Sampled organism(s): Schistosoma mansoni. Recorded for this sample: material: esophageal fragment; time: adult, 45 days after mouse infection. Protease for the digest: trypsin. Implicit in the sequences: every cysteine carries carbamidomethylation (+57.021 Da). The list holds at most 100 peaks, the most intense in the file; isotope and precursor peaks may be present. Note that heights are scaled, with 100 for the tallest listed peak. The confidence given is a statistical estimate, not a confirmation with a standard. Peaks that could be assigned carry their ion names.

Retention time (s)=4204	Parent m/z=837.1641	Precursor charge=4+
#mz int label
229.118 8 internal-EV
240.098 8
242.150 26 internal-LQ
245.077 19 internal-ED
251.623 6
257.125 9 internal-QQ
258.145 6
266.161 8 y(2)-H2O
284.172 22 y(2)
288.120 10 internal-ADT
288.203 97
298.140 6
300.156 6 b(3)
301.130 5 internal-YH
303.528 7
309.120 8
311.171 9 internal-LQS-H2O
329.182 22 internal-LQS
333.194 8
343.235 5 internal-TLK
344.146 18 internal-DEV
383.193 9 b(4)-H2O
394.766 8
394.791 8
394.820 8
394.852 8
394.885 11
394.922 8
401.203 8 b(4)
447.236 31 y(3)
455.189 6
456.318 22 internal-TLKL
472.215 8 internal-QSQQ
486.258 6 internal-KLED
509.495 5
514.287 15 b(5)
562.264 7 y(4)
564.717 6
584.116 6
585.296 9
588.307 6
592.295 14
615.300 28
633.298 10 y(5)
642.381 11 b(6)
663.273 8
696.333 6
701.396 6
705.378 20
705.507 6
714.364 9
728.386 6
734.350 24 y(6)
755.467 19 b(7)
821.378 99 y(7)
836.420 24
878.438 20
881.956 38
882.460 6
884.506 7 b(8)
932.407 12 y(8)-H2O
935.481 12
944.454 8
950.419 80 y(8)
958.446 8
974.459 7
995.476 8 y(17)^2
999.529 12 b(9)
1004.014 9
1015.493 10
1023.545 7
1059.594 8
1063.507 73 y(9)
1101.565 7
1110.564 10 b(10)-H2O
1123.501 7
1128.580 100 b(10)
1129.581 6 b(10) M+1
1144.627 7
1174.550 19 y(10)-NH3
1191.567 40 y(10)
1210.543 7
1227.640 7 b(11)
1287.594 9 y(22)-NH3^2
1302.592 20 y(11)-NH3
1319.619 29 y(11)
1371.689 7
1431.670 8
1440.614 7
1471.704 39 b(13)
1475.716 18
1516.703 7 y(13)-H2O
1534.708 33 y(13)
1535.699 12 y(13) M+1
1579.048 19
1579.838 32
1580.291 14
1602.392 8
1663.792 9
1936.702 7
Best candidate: IADTLKLEDEVEDVLQSQQQLESTADYHK (0.99)
Modifications: none | Calculated monoisotopic mass: 3344.6260 Da | Error: +0.4 ppm | Bonds covered: 22 of 28 | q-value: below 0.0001